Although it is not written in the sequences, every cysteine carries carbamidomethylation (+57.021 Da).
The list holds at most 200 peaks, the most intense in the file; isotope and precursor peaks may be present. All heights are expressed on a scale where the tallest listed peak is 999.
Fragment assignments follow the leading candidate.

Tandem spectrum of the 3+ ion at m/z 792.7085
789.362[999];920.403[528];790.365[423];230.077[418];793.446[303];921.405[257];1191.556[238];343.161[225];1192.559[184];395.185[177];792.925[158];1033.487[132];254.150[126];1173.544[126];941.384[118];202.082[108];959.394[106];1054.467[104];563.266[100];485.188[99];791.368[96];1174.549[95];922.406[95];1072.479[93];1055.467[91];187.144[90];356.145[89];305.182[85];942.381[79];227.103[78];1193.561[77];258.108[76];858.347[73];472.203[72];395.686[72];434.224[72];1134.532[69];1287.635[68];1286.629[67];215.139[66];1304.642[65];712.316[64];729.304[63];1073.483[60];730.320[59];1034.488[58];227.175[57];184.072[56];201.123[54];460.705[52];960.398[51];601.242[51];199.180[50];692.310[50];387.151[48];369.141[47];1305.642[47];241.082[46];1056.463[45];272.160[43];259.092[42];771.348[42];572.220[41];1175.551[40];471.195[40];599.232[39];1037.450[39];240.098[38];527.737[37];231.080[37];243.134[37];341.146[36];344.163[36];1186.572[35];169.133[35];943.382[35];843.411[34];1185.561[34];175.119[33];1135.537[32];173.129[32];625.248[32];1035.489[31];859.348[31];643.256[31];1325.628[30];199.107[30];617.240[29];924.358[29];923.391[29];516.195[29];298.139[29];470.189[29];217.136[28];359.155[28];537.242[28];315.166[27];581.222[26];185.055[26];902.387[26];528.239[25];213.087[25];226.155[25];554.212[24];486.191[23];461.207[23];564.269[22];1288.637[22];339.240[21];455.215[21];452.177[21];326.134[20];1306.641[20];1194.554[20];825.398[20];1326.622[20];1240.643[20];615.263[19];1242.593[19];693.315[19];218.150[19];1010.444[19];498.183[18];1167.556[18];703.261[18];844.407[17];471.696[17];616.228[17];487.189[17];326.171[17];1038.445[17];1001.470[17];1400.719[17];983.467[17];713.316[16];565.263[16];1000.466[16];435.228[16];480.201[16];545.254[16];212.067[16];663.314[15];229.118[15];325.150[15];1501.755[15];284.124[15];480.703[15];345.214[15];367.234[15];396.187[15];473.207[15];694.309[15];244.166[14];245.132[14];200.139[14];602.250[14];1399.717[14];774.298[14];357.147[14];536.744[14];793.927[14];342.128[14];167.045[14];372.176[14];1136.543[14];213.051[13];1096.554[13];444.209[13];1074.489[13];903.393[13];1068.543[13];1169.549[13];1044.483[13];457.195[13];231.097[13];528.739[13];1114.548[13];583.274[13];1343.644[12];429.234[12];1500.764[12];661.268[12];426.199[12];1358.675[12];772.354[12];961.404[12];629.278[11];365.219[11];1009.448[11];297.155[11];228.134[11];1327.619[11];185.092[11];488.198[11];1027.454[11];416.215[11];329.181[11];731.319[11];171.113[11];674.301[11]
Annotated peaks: 171.113 -> internal LG; 187.144 -> internal TL-CO; 199.107 -> internal PE-CO; 199.180 -> internal LL-CO; 200.139 -> y2-H2O; 201.123 -> y2-NH3; 202.082 -> a2; 212.067 -> b2-H2O; 213.051 -> b2-NH3; 213.087 -> internal ET-H2O; 215.139 -> internal TL; 217.136 -> internal IM-CO; 218.150 -> y2; 227.103 -> internal PE; 227.175 -> internal LL; 229.118 -> internal DI; 230.077 -> b2; 231.080 -> b2 iso1; 231.097 -> internal ET; 240.098 -> internal EQ-H2O; 241.082 -> internal EE-H2O; 243.134 -> internal IE; 245.132 -> internal IM; 254.150 -> internal LGT-H2O; 258.108 -> internal EQ; 259.092 -> internal EE; 272.160 -> internal LGT; 305.182 -> y3; 315.166 -> a3; 325.150 -> b3-H2O; 326.134 -> b3-NH3; 341.146 -> internal QET-H2O; 343.161 -> b3; 344.163 -> b3 iso1; 356.145 -> internal PEE; 357.147 -> internal PEE iso1; 359.155 -> internal QET; 369.141 -> internal EEQ-H2O; 372.176 -> internal IEE; 387.151 -> internal EEQ; 395.185 -> y7(2+); 395.686 -> y7(2+) iso1; 396.187 -> y7(2+) iso2; 416.215 -> y4-H2O; 434.224 -> y4; 435.228 -> y4 iso1; 444.209 -> a4; 460.705 -> y8(2+); 461.207 -> y8(2+) iso1; 472.203 -> b4; 473.207 -> b4 iso1; 485.188 -> internal PEEE; 486.191 -> internal PEEE iso1; 487.189 -> internal MPEE; 488.198 -> internal EQET; 516.195 -> internal EEQE; 545.254 -> y5-H2O; 563.266 -> y5; 564.269 -> y5 iso1; 572.220 -> internal PEEES; 601.242 -> b5; 602.250 -> b5 iso1; 643.256 -> internal PEEESA; 674.301 -> y6-H2O; 692.310 -> y6; 693.315 -> y6 iso1; 729.304 -> b6; 771.348 -> y7-H2O; 772.354 -> y7-H2O iso1; 789.362 -> y7; 790.365 -> y7 iso1; 791.368 -> y7 iso2; 858.347 -> b7; 859.348 -> b7 iso1; 902.387 -> y8-H2O; 903.393 -> y8-H2O iso1; 920.403 -> y8; 921.405 -> y8 iso1; 922.406 -> y8 iso2; 941.384 -> b8-H2O; 942.381 -> b8-H2O iso1; 943.382 -> b8-H2O iso2; 959.394 -> b8; 960.398 -> b8 iso1; 961.404 -> b8 iso2; 1033.487 -> y9; 1034.488 -> y9 iso1; 1035.489 -> y9 iso2; 1044.483 -> a9; 1054.467 -> b9-H2O; 1055.467 -> b9-H2O iso1; 1056.463 -> b9-H2O iso2; 1072.479 -> b9; 1073.483 -> b9 iso1; 1074.489 -> b9 iso2; 1134.532 -> y10; 1135.537 -> y10 iso1; 1136.543 -> y10 iso2; 1167.556 -> b10-H2O; 1173.544 -> y11-H2O; 1174.549 -> y11-H2O iso1; 1175.551 -> y11-H2O iso2; 1185.561 -> b10; 1186.572 -> b10 iso1; 1191.556 -> y11; 1192.559 -> y11 iso1; 1193.561 -> y11 iso2; 1242.593 -> b11; 1286.629 -> y12-H2O; 1287.635 -> y12-H2O iso1; 1288.637 -> y12-H2O iso2; 1304.642 -> y12; 1305.642 -> y12 iso1; 1306.641 -> y12 iso2; 1325.628 -> b12-H2O; 1326.622 -> b12-H2O iso1; 1327.619 -> b12-H2O iso2; 1343.644 -> b12; 1399.717 -> y13-H2O; 1400.719 -> y13-H2O iso1; 1500.764 -> y14-H2O; 1501.755 -> y14-NH3
Peptide: NDIEEQETLLGTIMPEEESAK (near certain)
Modifications: none | Calculated mass: 2375.1050 Da | Precursor error: -0.6 ppm | Matched intensity: 80% | Cleavages seen: 18 of 20 | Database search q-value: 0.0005 | Source protein: DNA repair protein RAD50 (RAD50, Q92878) | Observed mass: 2375.104 Da

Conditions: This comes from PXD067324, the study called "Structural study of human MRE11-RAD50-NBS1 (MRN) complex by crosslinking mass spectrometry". The sample was taken from Homo sapiens. The protease used was trypsin. Acquired on Orbitrap Exploris 480. These are deconvoluted peaks, so an ion of higher charge, the precursor included, can appear at its 1+ m/z.